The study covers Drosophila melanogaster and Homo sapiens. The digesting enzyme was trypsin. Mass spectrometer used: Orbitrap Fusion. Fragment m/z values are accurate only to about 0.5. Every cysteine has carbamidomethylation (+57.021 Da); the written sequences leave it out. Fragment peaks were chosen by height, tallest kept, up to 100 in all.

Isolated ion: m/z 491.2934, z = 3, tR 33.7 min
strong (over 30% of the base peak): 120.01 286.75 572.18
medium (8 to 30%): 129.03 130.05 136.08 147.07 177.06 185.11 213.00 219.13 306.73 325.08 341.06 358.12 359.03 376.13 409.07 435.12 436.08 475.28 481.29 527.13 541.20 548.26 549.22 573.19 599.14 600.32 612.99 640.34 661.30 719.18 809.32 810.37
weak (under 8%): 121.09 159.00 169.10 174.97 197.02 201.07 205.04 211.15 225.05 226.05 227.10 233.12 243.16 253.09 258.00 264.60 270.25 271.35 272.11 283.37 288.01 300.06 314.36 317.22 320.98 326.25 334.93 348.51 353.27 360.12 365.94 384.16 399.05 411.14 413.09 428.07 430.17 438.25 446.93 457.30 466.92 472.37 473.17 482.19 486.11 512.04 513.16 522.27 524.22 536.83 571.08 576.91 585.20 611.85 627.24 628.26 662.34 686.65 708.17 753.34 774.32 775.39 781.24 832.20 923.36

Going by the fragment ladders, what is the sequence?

The precursor is at m/z 491.2934, its charge is 3+, and its neutral mass is 1470.858 Da.

y ions: C-terminus first, starting mass water plus a proton (19.018):
y1 147.07: +128.05 = K/Q
y3 376.13: +229.06 = perhaps D + N, or K/Q + T (order unknown)
y4 475.28: +99.15 = V
y5 572.18: +96.90 = P
y6 719.18: +147.00 = F
Intact peptide (MH+) less the final y ion: 752.69 = a stretch of undetermined residues

The b series goes from the N-terminus, and its starting value is a proton (1.007):
b2 213.00: +211.99 = perhaps D + P, or L/I + V (order unknown)
b3 341.06: +128.06 = K/Q
b4 527.13: +186.07 = W
b5 640.34: +113.21 = L/I
b6 753.34: +113.00 = L/I

That gives {211.99}(K/Q)WLLFPV{229.06}(K/Q); these steps do not settle the rest. L stands for leucine or isoleucine, which have the same mass.

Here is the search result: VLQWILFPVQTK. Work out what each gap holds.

VL accounts for the 211.99 gap (calc. 212.152).
QT accounts for the 229.06 gap (calc. 229.106).
Calculated mass 1470.860 Da; observed 1470.858 Da.

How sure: 0.99
Explained peaks: 120.01 = immonium F, 129.03 = y1-H2O+, 147.07 = y1+, 159.00 = immonium W, 185.11 = a2+, 213.00 = b2+, 286.75 = y5++, 341.06 = b3+, 358.12 = y3-H2O+, 359.03 = y3-NH3+, 376.13 = y3+, 475.28 = y4+, 527.13 = b4+, 572.18 = y5+, 573.19 = y5+ M+1, 612.99 = b10++, 640.34 = b5+, 719.18 = y6+, 753.34 = b6+